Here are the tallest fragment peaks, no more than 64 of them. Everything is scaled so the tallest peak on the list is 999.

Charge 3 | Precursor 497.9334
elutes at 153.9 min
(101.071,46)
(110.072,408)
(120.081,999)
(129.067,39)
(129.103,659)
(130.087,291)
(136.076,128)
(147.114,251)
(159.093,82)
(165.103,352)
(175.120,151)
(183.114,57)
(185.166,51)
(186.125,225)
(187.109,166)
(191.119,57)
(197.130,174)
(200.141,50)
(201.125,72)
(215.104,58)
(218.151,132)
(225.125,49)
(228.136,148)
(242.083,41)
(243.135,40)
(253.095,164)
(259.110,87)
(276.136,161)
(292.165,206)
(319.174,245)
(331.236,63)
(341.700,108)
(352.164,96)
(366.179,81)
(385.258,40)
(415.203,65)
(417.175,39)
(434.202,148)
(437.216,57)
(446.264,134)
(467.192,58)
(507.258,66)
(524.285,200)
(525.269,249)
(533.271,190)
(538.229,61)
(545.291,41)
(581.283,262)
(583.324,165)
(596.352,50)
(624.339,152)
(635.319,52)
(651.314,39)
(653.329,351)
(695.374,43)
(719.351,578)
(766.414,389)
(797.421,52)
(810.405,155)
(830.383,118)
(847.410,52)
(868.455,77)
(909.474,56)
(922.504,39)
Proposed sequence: (-17.03)-QLGKDVADVHDIAK
Est. probability: 99%
Mods: cyclisation to pyroglutamate on the N-terminus
Chemical formula: C65H106N18O22
Monoisotopic mass: 1490.7729 Da
Mass error: +3.7 ppm
Explained intensity: 44%
Precursor neutral mass: 1490.778 Da
Residues the ladder does not order: Q1-L2, G3-D5
Peak labels:
imm. Q	101.071
imm. H	110.072
y1-H2O	129.103
y1-NH3	130.087
y1	147.114
a2	197.130
y2-H2O	200.141
y2-NH3	201.125
y2	218.151
b2	225.125
y5 2+	292.165
y3	331.236
y6 2+	341.700
int DVH	352.164
int HDI	366.179
int HDIA	437.216
y4	446.264
int DVHD	467.192
b5-H2O	507.258
b5	525.269
y10-NH3 2+	533.271
b11 2+	581.283
y5	583.324
b6	624.339
b7	695.374
y7	797.421
b8	810.405
y8	868.455
b9	909.474
Likely interfering peptide: FQWVDGSR, charge 2, m/z 497.74; its peaks: y1 175.120, b2 276.136, y3 319.174, y4 434.202, y6 719.351, y7 847.410

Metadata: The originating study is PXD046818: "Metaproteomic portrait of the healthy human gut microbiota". Experimental condition: organism: human gut metagenome; material: feces; clinical group: healthy. Peptides were generated by digestion with trypsin. Instrument: orbitrap; fragmentation: HCD.